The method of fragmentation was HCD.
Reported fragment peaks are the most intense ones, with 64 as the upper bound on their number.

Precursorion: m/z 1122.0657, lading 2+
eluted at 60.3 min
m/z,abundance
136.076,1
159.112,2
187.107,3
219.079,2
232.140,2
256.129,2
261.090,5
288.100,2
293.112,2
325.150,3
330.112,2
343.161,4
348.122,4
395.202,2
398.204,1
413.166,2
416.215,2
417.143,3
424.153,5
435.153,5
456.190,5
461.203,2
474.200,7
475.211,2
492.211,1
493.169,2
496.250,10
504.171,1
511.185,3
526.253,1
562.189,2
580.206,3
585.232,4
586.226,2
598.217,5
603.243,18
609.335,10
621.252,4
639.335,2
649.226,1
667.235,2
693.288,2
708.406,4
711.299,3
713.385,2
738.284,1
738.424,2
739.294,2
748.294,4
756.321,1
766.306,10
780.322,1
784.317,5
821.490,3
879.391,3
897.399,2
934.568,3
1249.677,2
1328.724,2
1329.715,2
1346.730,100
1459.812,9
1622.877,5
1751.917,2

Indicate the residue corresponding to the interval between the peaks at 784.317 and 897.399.
The gap comes to 113.082. The residue that fits is leucine or isoleucine (L/I), residue mass 113.084.

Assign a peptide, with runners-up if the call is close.
SVSSMEYIPEGEILVITYGR (99%)

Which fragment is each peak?
y12 1346.730
b6-H2O 603.243
b7-H2O 766.306
y5 609.335
y4 496.250
y13 1459.812
b5-H2O 474.200
y14 1622.877
SSME internal 435.153
ME internal 261.090
b7 784.317
MEY internal 424.153
y6 708.406
b4-H2O 343.161
SME internal 348.122
b6 621.252
y7 821.490
b2 187.107
y8 934.568
SMEY internal 511.185
b8-H2O 879.391
y15 1751.917
a2 159.112
y3 395.202
PEGEIL internal 639.335
y2 232.140
b8 897.399
PEGE internal 413.166
EY internal 293.112
y12-NH3 1329.715
SM internal 219.079
y12-H2O 1328.724
SME-H2O internal 330.112
y11 1249.677
b3-H2O 256.129
PEGEI internal 526.253
a7 756.321
b5 492.211
Imm-Y 136.076

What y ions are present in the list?
y2, y3, y4, y5, y6, y7, y8, y11, y12, y13, y14 and y15.

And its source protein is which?
Serine-threonine kinase receptor-associated protein (STRAP, Q9Y3F4), residues 185 to 204.

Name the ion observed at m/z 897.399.
m/z 897.399 = b8; the first 8 residues (SVSSMEYI), charge 1+.

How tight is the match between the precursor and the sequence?
That is an error of -1.0 ppm, since the calculated m/z is 1122.0668.